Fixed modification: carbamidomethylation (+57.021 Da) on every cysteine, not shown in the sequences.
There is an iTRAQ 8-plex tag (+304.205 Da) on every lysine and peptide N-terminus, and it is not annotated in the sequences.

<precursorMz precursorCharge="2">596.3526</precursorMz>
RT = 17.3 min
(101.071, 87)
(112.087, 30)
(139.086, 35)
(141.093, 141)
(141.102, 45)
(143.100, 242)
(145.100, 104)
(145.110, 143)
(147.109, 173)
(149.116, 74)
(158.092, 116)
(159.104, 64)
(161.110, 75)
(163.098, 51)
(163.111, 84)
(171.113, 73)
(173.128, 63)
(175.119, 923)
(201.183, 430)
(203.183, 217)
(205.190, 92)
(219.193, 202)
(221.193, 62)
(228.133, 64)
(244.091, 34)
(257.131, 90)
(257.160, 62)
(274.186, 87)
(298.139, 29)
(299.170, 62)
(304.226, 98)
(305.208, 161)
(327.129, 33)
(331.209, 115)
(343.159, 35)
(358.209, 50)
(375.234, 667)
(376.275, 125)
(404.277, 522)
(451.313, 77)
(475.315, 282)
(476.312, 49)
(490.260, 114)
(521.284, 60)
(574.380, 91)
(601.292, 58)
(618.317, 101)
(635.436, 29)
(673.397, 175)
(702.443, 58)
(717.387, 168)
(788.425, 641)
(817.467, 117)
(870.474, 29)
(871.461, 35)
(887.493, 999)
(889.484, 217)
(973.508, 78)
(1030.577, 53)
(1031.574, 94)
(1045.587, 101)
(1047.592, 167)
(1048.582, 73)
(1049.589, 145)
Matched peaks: y1 (175.119), y2 (274.186), y3 (375.234), y4 (490.260), y5 (618.317), y6 (717.387), y7 (788.425), b1 (404.277), b2 (475.315), b3 (574.380), b4 (702.443), b5 (817.467), y1-NH3 (158.092), y2-NH3 (257.160), y3-NH3 (358.209), y5-NH3 (601.292), int(AV) (171.113), int(VQ) (228.133), int(QN[Deamidated]) (244.091), int(AVQ) (299.170), int(VQN[Deamidated]) (343.159), imm Q (101.071), imm R-NH3 (112.087), cleaved tag (305.208)
Peptide matches:
* VAVQN[Deamidated]TVR (0.99)
PTMs: deamidation on N5
Chemical formula: C44[13C]7H90N15[15N]O16
Precursor mass error: -1.6 ppm
Matched intensity: 47%
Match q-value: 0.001
Protein's organism: Microcystis aeruginosa

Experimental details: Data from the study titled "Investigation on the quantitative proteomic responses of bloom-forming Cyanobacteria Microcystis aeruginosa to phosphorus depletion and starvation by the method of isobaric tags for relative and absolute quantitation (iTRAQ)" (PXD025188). The sample material stems from Microcystis aeruginosa. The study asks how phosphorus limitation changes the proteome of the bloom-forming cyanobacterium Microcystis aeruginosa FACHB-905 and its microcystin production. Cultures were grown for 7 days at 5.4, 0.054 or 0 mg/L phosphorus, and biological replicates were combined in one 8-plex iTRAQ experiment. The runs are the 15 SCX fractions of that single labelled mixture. Conditions of this sample: strain: FACHB-905; material: cells; medium: BG-11 with varied phosphorus; time: 7 days; mixed conditions: phosphorus 5.4 mg/L (2 replicates), 0.054 mg/L (3 replicates), 0 mg/L (3 replicates); fraction: SCX fraction 5. Digestion: trypsin. MS/MS on Q Exactive HF, fragmentation by HCD.